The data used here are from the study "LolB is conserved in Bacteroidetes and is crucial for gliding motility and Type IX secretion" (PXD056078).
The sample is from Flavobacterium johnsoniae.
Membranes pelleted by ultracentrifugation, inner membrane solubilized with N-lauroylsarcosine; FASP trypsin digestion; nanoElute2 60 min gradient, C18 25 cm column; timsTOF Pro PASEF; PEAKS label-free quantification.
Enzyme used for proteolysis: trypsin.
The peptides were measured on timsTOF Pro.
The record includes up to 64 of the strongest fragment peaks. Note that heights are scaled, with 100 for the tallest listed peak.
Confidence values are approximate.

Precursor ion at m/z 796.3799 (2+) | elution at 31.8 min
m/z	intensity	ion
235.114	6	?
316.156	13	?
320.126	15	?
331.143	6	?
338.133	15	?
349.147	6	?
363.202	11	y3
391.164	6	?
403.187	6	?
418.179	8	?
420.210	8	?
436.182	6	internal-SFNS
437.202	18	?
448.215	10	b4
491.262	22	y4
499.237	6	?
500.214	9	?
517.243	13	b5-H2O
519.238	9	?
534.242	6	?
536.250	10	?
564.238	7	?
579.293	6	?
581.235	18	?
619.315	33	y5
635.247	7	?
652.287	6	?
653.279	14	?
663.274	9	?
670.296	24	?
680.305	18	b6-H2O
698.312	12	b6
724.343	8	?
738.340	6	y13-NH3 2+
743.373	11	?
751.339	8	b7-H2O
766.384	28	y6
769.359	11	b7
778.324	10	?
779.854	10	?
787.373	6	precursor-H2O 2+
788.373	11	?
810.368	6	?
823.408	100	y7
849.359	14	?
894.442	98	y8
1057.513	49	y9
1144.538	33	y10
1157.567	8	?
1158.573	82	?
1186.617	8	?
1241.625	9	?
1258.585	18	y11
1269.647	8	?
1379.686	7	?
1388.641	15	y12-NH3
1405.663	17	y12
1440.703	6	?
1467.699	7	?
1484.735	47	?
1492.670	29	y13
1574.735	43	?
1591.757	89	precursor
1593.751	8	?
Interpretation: VSFNSYAGFQQTSR
Assignment confidence: 99%
Modified residues: none
Formula: C70H102N20O23
Error: +1.6 ppm
Bond coverage: 11 of 13
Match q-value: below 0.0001
Protein: TonB-linked outer membrane protein, SusC/RagA family (SAMN05444388_105177, A0A1M5NZ50)
Location: 231-244
Residues the ladder does not order: T12-R14